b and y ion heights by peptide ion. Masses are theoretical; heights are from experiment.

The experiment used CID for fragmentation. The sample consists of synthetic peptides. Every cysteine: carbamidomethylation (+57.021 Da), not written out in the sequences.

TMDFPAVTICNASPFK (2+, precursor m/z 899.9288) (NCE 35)
- 1652.745 (3) (b15),
- 1566.762 (6) (y14),
- 1451.735 (5) (y13),
- 1408.624 (10) (b13),
- 1321.592 (10) (b12),
- 1304.667 (100) (y12),
- 1250.554 (1) (b11),
- 1207.614 (8) (y11),
- 1136.511 (17) (b10),
- 1037.508 (72) (y9),
- 976.481 (6) (b9),
- 936.461 (18) (y8),
- 863.397 (7) (b8),
- 849.405 (2) (y15^2+),
- 823.377 (27) (y7),
- 783.885 (6) (y14^2+),
- 762.349 (21) (b7),
- 726.371 (27) (y13^2+),
- 663.346 (9) (y6),
- 652.837 (25) (y12^2+),
- 592.244 (3) (b5),
- 568.792 (1) (y10^2+),
- 549.303 (2) (y5),
- 495.191 (10) (b4),
- 478.266 (13) (y4),
- 468.734 (2) (y8^2+),
- 391.234 (12) (y3),
- 348.122 (17) (b3)

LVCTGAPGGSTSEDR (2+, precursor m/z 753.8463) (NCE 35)
- 1294.533 (3) (y13),
- 1134.502 (10) (y12),
- 1033.454 (13) (y11),
- 976.433 (10) (y10),
- 905.396 (100) (y9),
- 808.343 (3) (y8),
- 699.349 (12) (b7),
- 697.304 (1) (y14^2+),
- 694.300 (2) (y6),
- 647.770 (19) (y13^2+),
- 607.268 (2) (y5),
- 602.297 (26) (b6),
- 531.260 (2) (b5),
- 506.221 (2) (y4),
- 474.238 (2) (b4),
- 453.202 (1) (y9^2+),
- 373.190 (4) (b3),
- 290.146 (1) (y2)

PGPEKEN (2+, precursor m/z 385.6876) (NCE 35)
- 673.315 (69) (y6),
- 638.314 (7) (b6),
- 616.294 (100) (y5),
- 519.241 (4) (y4),
- 509.272 (16) (b5),
- 390.198 (7) (y3),
- 337.161 (9) (y6^2+),
- 319.661 (16) (b6^2+),
- 308.650 (87) (y5^2+),
- 262.103 (4) (y2),
- 252.134 (4) (b3),
- 155.081 (40) (b2),
- 133.061 (11) (y1)

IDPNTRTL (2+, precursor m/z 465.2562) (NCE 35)
- 701.394 (22) (y6),
- 408.714 (4) (y7^2+),
- 399.709 (3) (b7^2+),
- 351.201 (100) (y6^2+),
- 229.118 (10) (b2)

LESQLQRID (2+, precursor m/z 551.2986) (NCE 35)
- 988.506 (3) (y8),
- 859.463 (98) (y7),
- 855.468 (34) (b7),
- 772.431 (12) (y6),
- 699.367 (20) (b6),
- 644.373 (38) (y5),
- 571.309 (14) (b5),
- 531.289 (50) (y4),
- 494.757 (16) (y8^2+),
- 484.780 (100) (b8^2+),
- 458.225 (14) (b4),
- 430.235 (26) (y7^2+),
- 428.238 (38) (b7^2+),
- 403.230 (51) (y3),
- 386.719 (3) (y6^2+),
- 330.166 (5) (b3),
- 247.129 (10) (y2),
- 243.134 (33) (b2)

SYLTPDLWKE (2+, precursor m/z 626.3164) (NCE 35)
- 1104.572 (12) (b9),
- 1001.530 (58) (y8),
- 976.477 (43) (b8),
- 888.446 (68) (y7),
- 790.398 (8) (b7),
- 787.398 (100) (y6),
- 690.346 (1) (y5),
- 677.314 (3) (b6),
- 582.800 (7) (y9^2+),
- 575.319 (9) (y4),
- 562.287 (3) (b5),
- 552.790 (14) (b9^2+),
- 501.269 (16) (y8^2+),
- 465.234 (50) (b4),
- 462.235 (13) (y3),
- 444.727 (3) (y7^2+),
- 394.203 (7) (y6^2+),
- 364.187 (26) (b3),
- 276.155 (47) (y2),
- 251.103 (38) (b2)

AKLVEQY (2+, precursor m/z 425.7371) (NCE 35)
- 669.393 (100) (b6),
- 651.335 (9) (y5),
- 541.334 (32) (b5),
- 538.251 (15) (y4),
- 439.182 (24) (y3),
- 412.292 (72) (b4),
- 390.219 (2) (y6^2+),
- 335.200 (14) (b6^2+),
- 313.223 (21) (b3),
- 310.140 (20) (y2),
- 271.171 (1) (b5^2+),
- 200.139 (3) (b2),
- 182.081 (60) (y1)

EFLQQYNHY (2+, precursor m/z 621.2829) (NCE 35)
- 1060.485 (9) (b8),
- 965.448 (19) (y7),
- 923.426 (4) (b7),
- 852.363 (53) (y6),
- 809.383 (9) (b6),
- 724.305 (94) (y5),
- 646.320 (9) (b5),
- 596.246 (100) (y4),
- 556.762 (6) (y8^2+),
- 530.746 (79) (b8^2+),
- 518.261 (15) (b4),
- 483.227 (42) (y7^2+),
- 433.183 (55) (y3),
- 426.685 (32) (y6^2+),
- 390.202 (9) (b3),
- 319.140 (17) (y2),
- 277.118 (75) (b2),
- 182.081 (9) (y1)

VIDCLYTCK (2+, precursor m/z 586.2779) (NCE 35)
- 1072.480 (3) (y8),
- 1025.443 (3) (b8),
- 959.396 (100) (y7),
- 865.412 (2) (b7),
- 844.369 (15) (y6),
- 764.365 (13) (b6),
- 684.339 (8) (y5),
- 601.301 (7) (b5),
- 571.254 (25) (y4),
- 536.744 (8) (y8^2+),
- 488.217 (7) (b4),
- 480.202 (5) (y7^2+),
- 408.191 (20) (y3),
- 328.187 (6) (b3),
- 307.143 (5) (y2),
- 213.160 (11) (b2)